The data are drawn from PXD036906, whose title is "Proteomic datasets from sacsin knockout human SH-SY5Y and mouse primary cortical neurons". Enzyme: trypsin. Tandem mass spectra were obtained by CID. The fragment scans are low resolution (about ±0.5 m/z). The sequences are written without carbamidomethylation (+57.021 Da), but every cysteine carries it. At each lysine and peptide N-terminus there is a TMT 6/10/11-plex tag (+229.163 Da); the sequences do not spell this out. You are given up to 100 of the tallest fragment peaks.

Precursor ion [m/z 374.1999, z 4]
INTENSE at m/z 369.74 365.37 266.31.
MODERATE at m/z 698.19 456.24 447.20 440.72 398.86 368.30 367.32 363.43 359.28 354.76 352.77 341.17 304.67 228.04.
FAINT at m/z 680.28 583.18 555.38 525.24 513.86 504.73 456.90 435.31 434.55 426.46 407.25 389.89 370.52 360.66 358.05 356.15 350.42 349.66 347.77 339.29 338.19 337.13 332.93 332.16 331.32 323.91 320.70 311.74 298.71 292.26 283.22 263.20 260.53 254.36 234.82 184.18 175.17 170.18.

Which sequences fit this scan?
HTDDDRPPRR
Confidence: confident
Competing matches: none close

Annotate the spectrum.
175.17  y1
228.04  y5+++
266.31  y6+++
292.26  b3++
304.67  y7+++
339.29  a1
367.32  b1
369.74  prec-H2O++++
440.72  b9+++
456.24  y7++
513.86  y8++
680.28  b4-H2O

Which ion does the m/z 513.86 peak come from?
The ion observed at m/z 513.86 is y8++. It represents the last 8 residues (DDDRPPRR), charge 2+.